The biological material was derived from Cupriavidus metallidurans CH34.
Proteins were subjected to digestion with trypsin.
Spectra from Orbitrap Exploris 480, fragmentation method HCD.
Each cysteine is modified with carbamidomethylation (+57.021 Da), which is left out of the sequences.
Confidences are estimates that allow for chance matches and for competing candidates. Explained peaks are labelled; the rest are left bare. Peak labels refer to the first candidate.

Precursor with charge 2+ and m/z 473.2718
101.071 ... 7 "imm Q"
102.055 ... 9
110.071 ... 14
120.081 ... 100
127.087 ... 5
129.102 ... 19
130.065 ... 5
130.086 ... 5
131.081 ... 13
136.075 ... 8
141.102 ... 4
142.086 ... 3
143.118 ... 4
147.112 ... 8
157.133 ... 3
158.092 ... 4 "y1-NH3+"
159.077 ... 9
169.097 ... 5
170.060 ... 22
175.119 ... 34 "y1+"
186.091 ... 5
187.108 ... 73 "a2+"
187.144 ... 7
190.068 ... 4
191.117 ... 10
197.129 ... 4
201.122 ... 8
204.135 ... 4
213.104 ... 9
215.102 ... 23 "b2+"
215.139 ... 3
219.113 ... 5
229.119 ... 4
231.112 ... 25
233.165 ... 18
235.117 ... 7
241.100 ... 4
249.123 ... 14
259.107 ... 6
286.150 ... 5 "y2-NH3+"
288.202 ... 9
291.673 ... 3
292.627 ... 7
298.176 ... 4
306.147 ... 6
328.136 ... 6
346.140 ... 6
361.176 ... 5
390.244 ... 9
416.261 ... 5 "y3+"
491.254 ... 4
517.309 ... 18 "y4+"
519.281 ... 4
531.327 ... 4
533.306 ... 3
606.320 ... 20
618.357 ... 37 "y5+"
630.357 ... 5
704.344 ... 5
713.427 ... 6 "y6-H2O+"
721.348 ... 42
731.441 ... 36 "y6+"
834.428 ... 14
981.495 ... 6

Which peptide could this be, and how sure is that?
DVLTTLQR (prob. 99%)
Likely also present: EFSAFIDSESKR [z=3] - y3+ 390.24, y5+ 606.32, y6+ 721.35, y7+ 834.43, y8+ 981.50